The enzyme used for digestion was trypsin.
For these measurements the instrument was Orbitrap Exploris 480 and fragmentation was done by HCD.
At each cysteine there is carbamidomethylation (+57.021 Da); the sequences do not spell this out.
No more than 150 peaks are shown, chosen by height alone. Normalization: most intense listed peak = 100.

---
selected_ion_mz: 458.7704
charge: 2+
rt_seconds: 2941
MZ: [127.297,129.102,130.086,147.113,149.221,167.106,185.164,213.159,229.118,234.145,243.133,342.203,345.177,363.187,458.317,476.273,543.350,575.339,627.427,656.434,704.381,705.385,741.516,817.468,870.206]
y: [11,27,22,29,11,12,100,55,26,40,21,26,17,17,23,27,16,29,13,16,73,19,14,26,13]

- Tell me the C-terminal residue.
  Lysine, K.

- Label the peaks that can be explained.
  147.113 → y1+
234.145 → y2+
363.187 → y3+
476.273 → y4+
575.339 → y5+
704.381 → y6+
817.468 → y7+
213.159 → b2+
342.203 → b3+
129.102 → y1-H2O+
130.086 → y1-NH3+
345.177 → y3-H2O+
185.164 → a2+
229.118 → EV internal
243.133 → LE internal
705.385 → y6+ M+1

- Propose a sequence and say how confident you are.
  {"VLEVIESK": 0.99}